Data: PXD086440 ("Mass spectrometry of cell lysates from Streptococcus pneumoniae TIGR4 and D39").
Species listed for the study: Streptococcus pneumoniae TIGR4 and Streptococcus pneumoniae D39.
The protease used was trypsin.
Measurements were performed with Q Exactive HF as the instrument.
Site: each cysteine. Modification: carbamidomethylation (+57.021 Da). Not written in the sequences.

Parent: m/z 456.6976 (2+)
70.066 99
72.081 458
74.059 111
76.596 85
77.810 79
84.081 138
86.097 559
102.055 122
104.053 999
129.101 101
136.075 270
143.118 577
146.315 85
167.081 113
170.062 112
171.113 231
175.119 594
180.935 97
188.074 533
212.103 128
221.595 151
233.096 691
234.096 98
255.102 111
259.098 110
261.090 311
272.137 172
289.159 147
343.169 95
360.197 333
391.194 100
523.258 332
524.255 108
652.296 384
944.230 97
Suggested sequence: MEEYANR
Confidence in the match: 0.99
Modified residues: none | Intensity explained: 51% | Backbone bonds with an ion: 5 of 6 | From protein: Phosphoenolpyruvate-protein phosphotransferase (ptsI, A0A0H2ZMY1) | Location: 549-555 | Organism: Streptococcus pneumoniae | Measured neutral mass: 911.381 Da
Assignments:
m/z 102.055: imm(E)
m/z 104.053: imm(M)
m/z 136.075: imm(Y)
m/z 175.119: y_1
m/z 233.096: a_2
m/z 261.090: b_2
m/z 272.137: y_2-NH3
m/z 289.159: y_2
m/z 343.169: y_3-NH3
m/z 360.197: y_3
m/z 523.258: y_4
m/z 652.296: y_5